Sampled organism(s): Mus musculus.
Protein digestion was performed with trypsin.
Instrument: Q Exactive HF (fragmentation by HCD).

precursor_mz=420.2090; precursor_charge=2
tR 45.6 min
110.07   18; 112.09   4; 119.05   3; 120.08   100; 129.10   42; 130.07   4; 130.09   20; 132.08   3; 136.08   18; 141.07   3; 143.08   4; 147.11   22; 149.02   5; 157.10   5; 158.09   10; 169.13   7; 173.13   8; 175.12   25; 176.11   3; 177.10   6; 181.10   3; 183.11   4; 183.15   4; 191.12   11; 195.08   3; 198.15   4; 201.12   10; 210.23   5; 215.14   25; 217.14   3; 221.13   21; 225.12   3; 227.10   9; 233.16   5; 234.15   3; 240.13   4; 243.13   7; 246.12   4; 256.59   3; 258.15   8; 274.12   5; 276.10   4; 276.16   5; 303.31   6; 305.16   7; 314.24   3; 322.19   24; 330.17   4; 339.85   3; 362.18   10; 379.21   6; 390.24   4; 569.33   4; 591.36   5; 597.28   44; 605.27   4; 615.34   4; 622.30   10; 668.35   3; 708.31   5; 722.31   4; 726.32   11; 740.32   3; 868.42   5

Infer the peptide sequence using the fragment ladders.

At charge 2+, a precursor m/z of 420.2090 gives a neutral mass of 838.403 Da.

y ladder from the C-terminus, baseline water + proton = 19.018:
y1 175.12: +156.10 = R
y2 322.19: +147.07 = F
y3 379.21: +57.02 = G
y5 597.28: +218.07 = tentatively A + M(+15.99), or M + S, order unknown
y6 726.32: +129.04 = E
Between the last y ion and the whole peptide (MH+): 113.09 = L/I

b ladder, starting at 1.007 for a proton, read from the N-terminus:
b2 243.13: +242.12 = tentatively E + L/I, or K + N, order unknown
b3 330.17: +87.04 = S

Joining the ladders at b 330.17 and y 379.21: 131.04 = M

The matching sequence is LESMGFR, which has a calculated mass of 838.401 Da. The masses do not tell L from I, so that choice is not read from the ladders.

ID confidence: high, 99%
Explained peaks: imm R-NH3 (112.09), imm F (120.08), y1-NH3+ (158.09), y1+ (175.12), a2+ (215.14), b2-H2O+ (225.12), b2+ (243.13), int. SMG (276.10), y2-NH3+ (305.16), y2+ (322.19), b3+ (330.17), y3-NH3+ (362.18), y3+ (379.21), y5+ (597.28), y6-H2O+ (708.31), y6+ (726.32)